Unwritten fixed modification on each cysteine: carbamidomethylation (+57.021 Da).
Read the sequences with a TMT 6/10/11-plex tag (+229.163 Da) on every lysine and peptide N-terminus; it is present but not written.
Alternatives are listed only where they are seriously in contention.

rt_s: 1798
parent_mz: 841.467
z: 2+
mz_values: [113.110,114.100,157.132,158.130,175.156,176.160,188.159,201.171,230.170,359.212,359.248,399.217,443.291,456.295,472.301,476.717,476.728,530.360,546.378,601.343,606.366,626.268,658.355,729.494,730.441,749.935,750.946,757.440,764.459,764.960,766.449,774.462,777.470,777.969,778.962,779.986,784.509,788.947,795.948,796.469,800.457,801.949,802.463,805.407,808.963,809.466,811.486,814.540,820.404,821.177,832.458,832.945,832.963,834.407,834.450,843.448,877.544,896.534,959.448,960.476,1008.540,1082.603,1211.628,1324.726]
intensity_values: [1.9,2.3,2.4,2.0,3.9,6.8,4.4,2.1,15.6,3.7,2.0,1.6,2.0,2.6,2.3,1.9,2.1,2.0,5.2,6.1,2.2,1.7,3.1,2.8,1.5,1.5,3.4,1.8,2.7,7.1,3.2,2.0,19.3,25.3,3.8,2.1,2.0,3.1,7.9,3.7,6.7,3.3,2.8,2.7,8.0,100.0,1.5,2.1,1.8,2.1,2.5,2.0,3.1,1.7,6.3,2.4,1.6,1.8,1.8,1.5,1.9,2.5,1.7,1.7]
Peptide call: EIEGM[Oxidation]M[Oxidation]AIVAK
Chance of being right: 90%
Theoretical neutral mass: 1680.9196 Da | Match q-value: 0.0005 | Protein: NAD(P)-bd_dom domain-containing protein (HaLaN_17912, A0A699ZF04) | Precursor neutral mass: 1680.919 Da | Order not fixed by the main ion series: M6-I8, V9-K11
Peak identities: 230.17 [tag ion] | 601.34 [b3] | 546.38 [y3] | 359.21 [b1] | 658.36 [b4] | 832.96 [precursor-H2O^2+ isotope] | 805.41 [b5] | 832.46 [precursor-H2O^2+] | 472.30 [b2] | 359.25 [y1-NH3] | 832.95 [precursor-NH3^2+] | 877.54 [y6]

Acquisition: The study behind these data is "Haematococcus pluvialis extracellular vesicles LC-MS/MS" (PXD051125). Sample details: organism: Haematococcus pluvialis; material: extracellular vesicles from culture medium; treatment: high light (350 µmol/m2/s) and sodium acetate (45 mM) stress; extract: exosome protein extraction kit, tryptic peptides; method: TMT labelling, HPLC fractionation, LC-MS/MS. Digest: trypsin.